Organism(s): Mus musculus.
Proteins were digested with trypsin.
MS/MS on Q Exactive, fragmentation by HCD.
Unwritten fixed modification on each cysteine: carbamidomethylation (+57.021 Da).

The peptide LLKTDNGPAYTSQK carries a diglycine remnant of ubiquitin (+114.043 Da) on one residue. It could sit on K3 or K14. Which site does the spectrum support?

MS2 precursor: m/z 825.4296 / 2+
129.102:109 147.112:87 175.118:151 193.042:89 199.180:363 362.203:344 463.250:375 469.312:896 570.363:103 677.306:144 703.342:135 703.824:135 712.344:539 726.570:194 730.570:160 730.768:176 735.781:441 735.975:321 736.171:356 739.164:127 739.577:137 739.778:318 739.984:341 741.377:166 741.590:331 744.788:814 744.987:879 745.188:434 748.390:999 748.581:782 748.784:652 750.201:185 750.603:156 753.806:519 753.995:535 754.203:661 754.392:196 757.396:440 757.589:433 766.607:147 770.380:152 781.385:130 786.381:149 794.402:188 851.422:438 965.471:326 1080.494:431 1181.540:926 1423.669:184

Fits K3, not K14: b3 at 469.312, y8 at 851.422 and y11 at 1181.540. The modification is placed on K3, which gives LLK[GG]TDNGPAYTSQK.

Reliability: confident, 99%
Peaks accounted for: 147.112: y1 | 362.203: y3 | 463.250: y4 | 794.402: y7 | 851.422: y8 | 965.471: y9 | 1080.494: y10 | 1181.540: y11 | 1423.669: y12 | 712.344: y12 2+ | 469.312: b3 | 570.363: b4 | 129.102: y1-H2O | 703.342: y12-H2O 2+ | 703.824: y12-NH3 2+ | 199.180: a2